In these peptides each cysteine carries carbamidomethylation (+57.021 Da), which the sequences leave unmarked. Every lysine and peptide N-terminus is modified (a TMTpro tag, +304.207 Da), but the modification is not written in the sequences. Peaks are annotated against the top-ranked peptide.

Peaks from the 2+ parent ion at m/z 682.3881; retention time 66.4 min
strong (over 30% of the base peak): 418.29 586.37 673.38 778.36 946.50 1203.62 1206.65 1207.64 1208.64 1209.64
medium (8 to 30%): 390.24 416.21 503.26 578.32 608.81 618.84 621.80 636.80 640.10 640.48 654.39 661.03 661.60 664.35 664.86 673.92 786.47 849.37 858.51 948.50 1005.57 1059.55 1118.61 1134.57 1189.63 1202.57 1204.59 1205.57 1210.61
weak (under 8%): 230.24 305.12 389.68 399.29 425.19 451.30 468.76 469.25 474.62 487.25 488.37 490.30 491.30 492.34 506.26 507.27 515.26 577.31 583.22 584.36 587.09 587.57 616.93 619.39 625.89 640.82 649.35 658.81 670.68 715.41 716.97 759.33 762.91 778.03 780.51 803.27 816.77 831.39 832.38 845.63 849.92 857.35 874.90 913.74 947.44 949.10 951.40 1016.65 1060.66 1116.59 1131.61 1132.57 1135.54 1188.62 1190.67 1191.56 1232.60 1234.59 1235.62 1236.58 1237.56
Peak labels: y4 = 416.21 | y5 = 515.26 | y6 = 586.37 | y7 = 715.41 | y8 = 786.47 | y9 = 946.50 | b1 = 418.29 | b2 = 578.32 | b3 = 649.35 | b4 = 778.36 | b5 = 849.37 | b6 = 948.50 | b7 = 1005.57 | b8 = 1118.61 | b9 = 1189.63 | y4-NH3 = 399.29 | b5-H2O = 831.39 | a1 = 390.24 | precursor-H2O(2+) = 673.38 | y9 isotope = 947.44 | b9 isotope = 1190.67
Candidate: LCAEAVGLAR
Match confidence: secure
Calculated mass: 1362.7614 Da
Precursor mass error: +0.2 ppm
Share of listed intensity explained: 29%
Observed mass: 1362.762 Da
Order not shown by the fragments: none

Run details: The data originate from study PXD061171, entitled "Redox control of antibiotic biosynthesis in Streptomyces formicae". Sample species: Streptomyces formicae. Experimental condition: material: whole-cell biomass; medium: SFM agar; time: 5 days growth. The sample was digested using trypsin. Mass spectrometer Orbitrap Eclipse, fragmentation CID. Low-resolution MS/MS; allow 0.5 m/z on fragment masses.